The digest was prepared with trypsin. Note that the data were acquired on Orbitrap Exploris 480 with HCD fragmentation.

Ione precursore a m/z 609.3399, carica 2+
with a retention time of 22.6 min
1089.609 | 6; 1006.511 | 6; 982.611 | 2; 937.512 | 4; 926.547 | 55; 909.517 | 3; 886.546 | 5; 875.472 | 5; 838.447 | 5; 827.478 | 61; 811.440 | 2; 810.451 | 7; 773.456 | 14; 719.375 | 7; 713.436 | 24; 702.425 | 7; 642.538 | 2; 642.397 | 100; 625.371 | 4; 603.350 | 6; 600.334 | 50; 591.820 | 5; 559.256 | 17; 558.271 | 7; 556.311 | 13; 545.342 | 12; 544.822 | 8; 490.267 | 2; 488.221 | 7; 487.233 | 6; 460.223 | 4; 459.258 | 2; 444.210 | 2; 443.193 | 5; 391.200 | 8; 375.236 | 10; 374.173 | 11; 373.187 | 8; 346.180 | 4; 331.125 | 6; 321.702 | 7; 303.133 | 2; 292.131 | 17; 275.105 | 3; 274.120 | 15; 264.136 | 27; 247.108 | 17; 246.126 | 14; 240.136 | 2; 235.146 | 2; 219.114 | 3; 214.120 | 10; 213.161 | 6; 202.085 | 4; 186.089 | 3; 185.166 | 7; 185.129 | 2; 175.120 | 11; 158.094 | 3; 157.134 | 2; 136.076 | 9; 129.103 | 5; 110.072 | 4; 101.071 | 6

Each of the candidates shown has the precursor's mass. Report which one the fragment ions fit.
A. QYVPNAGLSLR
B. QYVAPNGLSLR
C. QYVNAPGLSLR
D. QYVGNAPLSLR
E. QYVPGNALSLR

Answer: C
b and y ions that find a matching peak: 8 for A, 8 for B, 11 for C, 7 for D and 7 for E.

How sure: confident
Explained peaks:
mz,ion
101.071,a1
136.076,imm Y
158.094,y1-NH3
175.120,y1
186.089,int. NA
214.120,int. VN
264.136,a2
274.120,b2-H2O
275.105,b2-NH3
292.131,b2
321.702,y6++
373.187,b3-H2O
374.173,b3-NH3
375.236,y3
391.200,b3
487.233,b4-H2O
488.221,b4-NH3
545.342,y5
558.271,b5-H2O
559.256,b5-NH3
600.334,parent-H2O++
625.371,y6-NH3
642.397,y6
713.436,y7
810.451,y8-NH3
827.478,y8
909.517,y9-NH3
926.547,y9
1089.609,y10
Likely co-fragmented peptide: SGGEIAVIDTVR (2+, m/z 608.83): b3 202.085, b4 331.125, b5 444.210, y4 490.267, y5 603.350, y7 773.456, y8 886.546